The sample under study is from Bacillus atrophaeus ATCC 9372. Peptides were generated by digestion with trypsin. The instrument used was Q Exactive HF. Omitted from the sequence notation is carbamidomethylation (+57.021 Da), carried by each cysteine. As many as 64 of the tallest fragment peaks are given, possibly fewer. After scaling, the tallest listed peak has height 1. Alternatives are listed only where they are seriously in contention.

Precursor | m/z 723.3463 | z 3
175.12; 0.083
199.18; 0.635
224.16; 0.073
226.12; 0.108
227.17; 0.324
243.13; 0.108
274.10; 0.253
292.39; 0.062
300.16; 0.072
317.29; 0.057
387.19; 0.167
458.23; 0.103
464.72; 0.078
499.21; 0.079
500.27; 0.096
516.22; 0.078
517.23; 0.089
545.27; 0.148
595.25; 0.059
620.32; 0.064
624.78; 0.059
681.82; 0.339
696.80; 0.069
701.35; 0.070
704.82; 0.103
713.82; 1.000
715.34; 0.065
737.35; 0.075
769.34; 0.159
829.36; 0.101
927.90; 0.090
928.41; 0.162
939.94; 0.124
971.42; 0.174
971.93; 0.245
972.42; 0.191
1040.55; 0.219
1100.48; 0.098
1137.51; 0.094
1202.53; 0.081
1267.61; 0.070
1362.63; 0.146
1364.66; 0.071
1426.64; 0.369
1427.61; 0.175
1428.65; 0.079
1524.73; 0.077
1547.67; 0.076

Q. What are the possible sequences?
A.
* ILSGELEPQTGDVHM[Oxidation]SPGER: 99%

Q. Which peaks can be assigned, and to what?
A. [(713.82, "y13++"), (199.18, "a2"), (1426.64, "y13"), (681.82, "y13-CH4SO++"), (227.17, "b2"), (274.10, "internal SGE"), (971.42, "y18++"), (387.19, "internal LSGE"), (928.41, "y8"), (769.34, "y14-H2O++"), (545.27, "y5"), (226.12, "internal PQ"), (243.13, "internal EL"), (458.23, "y4"), (704.82, "y13-H2O++"), (829.36, "y7"), (1100.48, "y10"), (500.27, "b5"), (927.90, "y17++"), (175.12, "y1"), (499.21, "internal PQTGD"), (464.72, "y8++"), (300.16, "internal GEL")]